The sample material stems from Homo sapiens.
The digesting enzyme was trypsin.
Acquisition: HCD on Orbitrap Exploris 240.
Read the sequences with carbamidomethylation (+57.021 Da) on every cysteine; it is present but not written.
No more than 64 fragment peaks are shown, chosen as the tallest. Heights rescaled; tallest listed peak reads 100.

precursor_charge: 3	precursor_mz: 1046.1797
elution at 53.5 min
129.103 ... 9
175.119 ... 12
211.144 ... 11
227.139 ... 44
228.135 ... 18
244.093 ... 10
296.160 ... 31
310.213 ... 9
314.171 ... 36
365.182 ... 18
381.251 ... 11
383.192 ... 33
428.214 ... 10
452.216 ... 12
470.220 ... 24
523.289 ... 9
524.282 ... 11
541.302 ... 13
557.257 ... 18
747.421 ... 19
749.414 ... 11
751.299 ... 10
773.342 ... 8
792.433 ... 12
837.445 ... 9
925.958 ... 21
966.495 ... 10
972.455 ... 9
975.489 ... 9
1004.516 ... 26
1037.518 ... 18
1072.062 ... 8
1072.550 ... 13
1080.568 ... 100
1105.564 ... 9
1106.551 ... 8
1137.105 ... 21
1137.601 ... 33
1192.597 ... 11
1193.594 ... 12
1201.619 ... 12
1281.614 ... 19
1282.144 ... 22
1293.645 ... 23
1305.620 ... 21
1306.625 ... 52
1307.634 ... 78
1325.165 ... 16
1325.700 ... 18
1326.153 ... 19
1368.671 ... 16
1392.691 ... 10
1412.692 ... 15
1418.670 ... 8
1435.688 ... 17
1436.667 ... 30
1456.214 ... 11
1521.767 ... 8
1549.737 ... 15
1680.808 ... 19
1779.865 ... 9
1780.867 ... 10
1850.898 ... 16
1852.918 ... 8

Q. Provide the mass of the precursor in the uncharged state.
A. A neutral mass of 3135.517 Da follows from (m/z − 1.00728) × 3.

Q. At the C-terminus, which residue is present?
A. The residue is lysine (K).

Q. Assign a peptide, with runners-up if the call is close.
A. (+42.01)-AISSSSCELPLVAVCQVTSTPDKQQNFK, confident

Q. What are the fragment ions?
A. y19^2 = 1080.568, b2 = 227.139, b3 = 314.171, b4-18 = 383.192, y20^2+i = 1137.601, b3-18 = 296.160, y8 = 1004.516, b5-18 = 470.220, y11 = 1293.645, y16^2 = 925.958, y20^2 = 1137.105, y14 = 1680.808, internal QV = 228.135, b6-18 = 557.257, y16 = 1850.898, y23^2 = 1325.165, y24^2 = 1368.671, y10+i = 1193.594, y6 = 792.433, y21^2 = 1201.619, y10 = 1192.597, internal LP = 211.144, internal PLVA = 381.251, y15+i = 1780.867, y17-18^2 = 966.495, y12 = 1392.691, y9 = 1105.564, y1-18 = 129.103, y17^2 = 975.489, internal PLV = 310.213, y15 = 1779.865, y19-17^2 = 1072.062